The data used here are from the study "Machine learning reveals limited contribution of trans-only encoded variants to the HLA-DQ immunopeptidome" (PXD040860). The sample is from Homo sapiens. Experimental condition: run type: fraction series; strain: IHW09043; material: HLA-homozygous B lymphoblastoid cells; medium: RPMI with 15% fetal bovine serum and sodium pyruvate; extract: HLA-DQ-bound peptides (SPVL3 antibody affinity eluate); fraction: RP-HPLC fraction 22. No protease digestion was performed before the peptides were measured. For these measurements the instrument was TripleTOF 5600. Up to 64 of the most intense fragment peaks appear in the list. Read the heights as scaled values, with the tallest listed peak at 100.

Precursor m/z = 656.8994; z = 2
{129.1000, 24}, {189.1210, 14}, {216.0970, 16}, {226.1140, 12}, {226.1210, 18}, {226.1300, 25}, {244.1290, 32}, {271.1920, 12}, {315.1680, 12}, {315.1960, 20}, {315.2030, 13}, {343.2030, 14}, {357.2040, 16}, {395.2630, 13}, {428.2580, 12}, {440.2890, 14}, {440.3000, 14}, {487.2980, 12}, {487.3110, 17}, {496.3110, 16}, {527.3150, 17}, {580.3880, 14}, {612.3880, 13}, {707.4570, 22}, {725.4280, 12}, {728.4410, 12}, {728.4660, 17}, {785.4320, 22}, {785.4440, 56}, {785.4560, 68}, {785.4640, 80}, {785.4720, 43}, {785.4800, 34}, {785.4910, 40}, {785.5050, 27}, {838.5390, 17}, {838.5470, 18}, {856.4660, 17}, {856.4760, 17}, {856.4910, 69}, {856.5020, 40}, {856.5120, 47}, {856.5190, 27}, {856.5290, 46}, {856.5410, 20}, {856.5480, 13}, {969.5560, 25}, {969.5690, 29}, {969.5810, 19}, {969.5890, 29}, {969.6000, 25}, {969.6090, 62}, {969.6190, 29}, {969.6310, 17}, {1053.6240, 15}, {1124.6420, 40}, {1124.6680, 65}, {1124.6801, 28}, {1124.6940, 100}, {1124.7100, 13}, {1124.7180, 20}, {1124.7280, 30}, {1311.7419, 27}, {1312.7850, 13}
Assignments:
m/z 189.12: y2
m/z 440.29: b4
m/z 838.54: b8
m/z 1053.62: b11
m/z 527.32: b11++
m/z 1124.67: b12
m/z 707.46: b7-H2O
m/z 1312.79: precursor
Top candidate: KTPIIATLASGAVA (very likely)
Intensity explained: 10% | Bond coverage: 4 of 13 | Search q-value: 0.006 | Species: Homo sapiens